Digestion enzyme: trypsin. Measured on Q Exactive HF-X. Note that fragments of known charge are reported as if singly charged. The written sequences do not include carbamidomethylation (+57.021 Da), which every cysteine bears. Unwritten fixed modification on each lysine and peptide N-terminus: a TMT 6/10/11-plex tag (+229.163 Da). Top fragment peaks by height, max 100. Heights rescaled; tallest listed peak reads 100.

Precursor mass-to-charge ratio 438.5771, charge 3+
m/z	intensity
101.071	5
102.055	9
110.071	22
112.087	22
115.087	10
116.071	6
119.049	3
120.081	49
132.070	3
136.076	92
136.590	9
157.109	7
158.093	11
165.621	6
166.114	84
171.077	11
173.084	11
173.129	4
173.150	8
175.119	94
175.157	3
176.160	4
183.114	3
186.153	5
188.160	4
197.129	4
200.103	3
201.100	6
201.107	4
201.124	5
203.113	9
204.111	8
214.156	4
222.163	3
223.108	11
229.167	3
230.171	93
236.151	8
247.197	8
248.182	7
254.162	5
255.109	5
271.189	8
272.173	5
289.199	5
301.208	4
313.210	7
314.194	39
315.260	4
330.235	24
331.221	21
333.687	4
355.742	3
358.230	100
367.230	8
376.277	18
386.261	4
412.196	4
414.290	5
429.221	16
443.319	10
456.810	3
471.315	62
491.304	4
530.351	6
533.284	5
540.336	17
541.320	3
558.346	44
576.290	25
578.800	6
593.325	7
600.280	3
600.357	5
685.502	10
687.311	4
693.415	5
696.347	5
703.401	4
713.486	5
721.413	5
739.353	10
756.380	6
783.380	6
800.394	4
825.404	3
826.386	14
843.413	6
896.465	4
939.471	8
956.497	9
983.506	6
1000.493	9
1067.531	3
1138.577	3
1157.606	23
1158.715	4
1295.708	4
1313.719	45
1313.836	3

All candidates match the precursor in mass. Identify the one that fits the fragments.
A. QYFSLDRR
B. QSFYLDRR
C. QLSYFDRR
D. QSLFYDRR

Option C. b and y ions matched: 6 for A, 6 for B, 11 for C and 8 for D.

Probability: 0.99
Assigned peaks:
175.119 → y1
331.221 → y2
166.114 → y2 2+
756.380 → y5
843.413 → y6
956.497 → y7
358.230 → b1
471.315 → b2
558.346 → b3
721.413 → b4
983.506 → b6
157.109 → y1-H2O
158.093 → y1-NH3
313.210 → y2-H2O
314.194 → y2-NH3
429.221 → y3-NH3
576.290 → y4-NH3
739.353 → y5-NH3
825.404 → y6-H2O
826.386 → y6-NH3
939.471 → y7-NH3
540.336 → b3-H2O
541.320 → b3-NH3
703.401 → b4-H2O
330.235 → a1
443.319 → a2
530.351 → a3
693.415 → a4
1313.719 → parent
173.129 → LS-CO internal
183.114 → LS-H2O internal
201.124 → LS internal
101.071 → Q immonium
112.087 → R-NH3 immonium
120.081 → F immonium
136.076 → Y immonium
230.171 → whole tag